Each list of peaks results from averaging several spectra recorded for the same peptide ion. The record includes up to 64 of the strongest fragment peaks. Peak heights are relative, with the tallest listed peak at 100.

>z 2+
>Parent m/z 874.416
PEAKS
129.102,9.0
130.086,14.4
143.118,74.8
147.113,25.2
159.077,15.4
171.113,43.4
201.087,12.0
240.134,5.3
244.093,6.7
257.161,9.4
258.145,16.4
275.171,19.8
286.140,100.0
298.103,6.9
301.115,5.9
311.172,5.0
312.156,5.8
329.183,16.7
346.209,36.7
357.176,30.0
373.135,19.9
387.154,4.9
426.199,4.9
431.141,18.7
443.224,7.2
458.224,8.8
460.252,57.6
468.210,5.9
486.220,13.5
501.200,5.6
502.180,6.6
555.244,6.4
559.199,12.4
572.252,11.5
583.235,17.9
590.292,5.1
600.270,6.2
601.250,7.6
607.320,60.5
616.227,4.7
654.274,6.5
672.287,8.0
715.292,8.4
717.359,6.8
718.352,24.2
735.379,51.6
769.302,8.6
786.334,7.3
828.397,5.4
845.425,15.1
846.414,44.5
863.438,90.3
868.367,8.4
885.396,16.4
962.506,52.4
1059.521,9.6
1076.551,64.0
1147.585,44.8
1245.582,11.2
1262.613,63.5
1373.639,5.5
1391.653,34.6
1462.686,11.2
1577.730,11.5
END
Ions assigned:
147.113 → y1 +K
275.171 → y2 +Q
346.209 → y3 +A
460.252 → y4 +N
607.320 → y5 +F
735.379 → y6 +Q
863.438 → y7 +Q
962.506 → y8 +V
1076.551 → y9 +N
1147.585 → y10 +A
1262.613 → y11 +N(deam)
1391.653 → y12 +E
1462.686 → y13 +A
1577.730 → y14 +D
171.113 → b2 +GI
286.140 → b3 +D
357.176 → b4 +A
486.220 → b5 +E
601.250 → b6 +N(deam)
672.287 → b7 +A
786.334 → b8 +N
885.396 → b9 +V
129.102 → y1-H2O
130.086 → y1-NH3
257.161 → y2-H2O
329.183 → y3-NH3
443.224 → y4-NH3
590.292 → y5-NH3
718.352 → y6-NH3
846.414 → y7-NH3
1059.521 → y9-NH3
1245.582 → y11-NH3
1373.639 → y12-H2O
468.210 → b5-H2O
583.235 → b6-H2O
654.274 → b7-H2O
769.302 → b8-NH3
868.367 → b9-NH3
143.118 → a2
258.145 → a3
458.224 → a5
201.087 → int. AE
301.115 → int. N(deam)AN
387.154 → int. AEN(deam)A
431.141 → int. DAEN(deam)
Call: GIDAEN(deam)ANVQQFNAQK (confidence 99%)
Modifications: deamidation on N6; Share of listed intensity explained: 88%; Bonds covered: 14 of 15; Order taken from the database: G1-I2

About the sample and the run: Origin (species): Escherichia coli. Precursors were fragmented using HCD.